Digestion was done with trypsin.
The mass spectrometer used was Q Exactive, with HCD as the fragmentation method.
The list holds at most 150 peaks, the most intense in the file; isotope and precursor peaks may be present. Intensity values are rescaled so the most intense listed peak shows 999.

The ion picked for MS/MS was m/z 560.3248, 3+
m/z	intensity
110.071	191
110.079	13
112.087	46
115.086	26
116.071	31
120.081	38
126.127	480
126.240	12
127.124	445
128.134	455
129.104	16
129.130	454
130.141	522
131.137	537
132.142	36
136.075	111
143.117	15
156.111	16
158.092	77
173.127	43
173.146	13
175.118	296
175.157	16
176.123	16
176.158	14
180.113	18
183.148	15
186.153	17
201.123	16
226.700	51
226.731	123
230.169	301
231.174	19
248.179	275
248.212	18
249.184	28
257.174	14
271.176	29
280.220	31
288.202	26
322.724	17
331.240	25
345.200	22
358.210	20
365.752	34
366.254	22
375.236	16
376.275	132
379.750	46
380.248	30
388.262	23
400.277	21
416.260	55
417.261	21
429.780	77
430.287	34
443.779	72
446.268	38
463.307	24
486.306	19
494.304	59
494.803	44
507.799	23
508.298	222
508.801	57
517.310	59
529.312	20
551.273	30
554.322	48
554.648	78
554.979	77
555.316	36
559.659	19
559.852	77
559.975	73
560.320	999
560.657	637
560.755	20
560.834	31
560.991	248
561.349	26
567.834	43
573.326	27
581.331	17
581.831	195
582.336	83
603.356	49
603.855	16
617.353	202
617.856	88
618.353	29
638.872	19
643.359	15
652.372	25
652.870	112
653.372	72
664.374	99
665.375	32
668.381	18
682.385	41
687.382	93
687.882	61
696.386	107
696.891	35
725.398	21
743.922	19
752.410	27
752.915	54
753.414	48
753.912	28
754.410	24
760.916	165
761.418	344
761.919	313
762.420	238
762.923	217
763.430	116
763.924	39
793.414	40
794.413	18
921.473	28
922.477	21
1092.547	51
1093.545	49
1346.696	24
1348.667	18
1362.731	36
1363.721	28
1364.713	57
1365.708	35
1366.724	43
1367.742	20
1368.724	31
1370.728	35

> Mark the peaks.
m/z 175.118: y1
m/z 288.202: y2
m/z 375.236: y3
m/z 446.268: y4
m/z 517.310: y5
m/z 664.374: y6
m/z 793.414: y7
m/z 921.473: y8
m/z 1092.547: y10
m/z 322.724: b2²⁺
m/z 379.750: b3²⁺
m/z 443.779: b4²⁺
m/z 508.298: b5²⁺
m/z 581.831: b6²⁺
m/z 617.353: b7²⁺
m/z 652.870: b8²⁺
m/z 696.386: b9²⁺
m/z 752.915: b10²⁺
m/z 158.092: y1-NH3
m/z 271.176: y2-NH3
m/z 358.210: y3-NH3
m/z 573.326: b6-NH3²⁺
m/z 687.382: b9-H2O²⁺
m/z 743.922: b10-H2O²⁺
m/z 554.322: precursor-H2O³⁺
m/z 554.648: precursor-NH3³⁺
m/z 560.320: precursor³⁺
m/z 173.127: internal SI-CO
m/z 201.123: internal SI
m/z 112.087: imm R-NH3
m/z 120.081: imm F
m/z 230.169: cleaved tag
m/z 126.127: reporter ion
m/z 127.124: reporter ion
m/z 128.134: reporter ion
m/z 129.130: reporter ion
m/z 130.141: reporter ion
m/z 131.137: reporter ion
m/z 132.142: reporter ion M+1
m/z 176.123: y1 M+1
m/z 231.174: cleaved tag M+1
m/z 380.248: b3²⁺ M+1
m/z 508.801: b5²⁺ M+1
m/z 554.979: precursor-NH3³⁺ M+1
m/z 555.316: precursor-NH3³⁺ M+2
m/z 560.657: precursor³⁺ M+1
m/z 560.991: precursor³⁺ M+2
m/z 582.336: b6²⁺ M+1
m/z 617.856: b7²⁺ M+1
m/z 618.353: b7²⁺ M+2
m/z 653.372: b8²⁺ M+1
m/z 665.375: y6 M+1
m/z 687.882: b9-H2O²⁺ M+1
m/z 696.891: b9²⁺ M+1
m/z 753.414: b10²⁺ M+1
m/z 753.912: b10²⁺ M+2
m/z 754.410: b10²⁺ M+3
m/z 794.413: y7 M+1
m/z 922.477: y8 M+1
m/z 1093.545: y10 M+1

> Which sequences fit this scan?
[+229.1629]-K[+229.1629]GNQEFAASIR - secure, 99%

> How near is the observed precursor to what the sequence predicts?
Taking 560.3262 as the calculated m/z, the error equals -2.5 ppm.

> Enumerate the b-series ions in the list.
b2, b3, b4, b5, b6, b7, b8, b9 and b10.

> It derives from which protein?
SWI/SNF complex component SNF12 homolog (At5g14170, Q9FMT4), residues 299 to 309.

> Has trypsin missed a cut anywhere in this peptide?
The count is 1, after K1.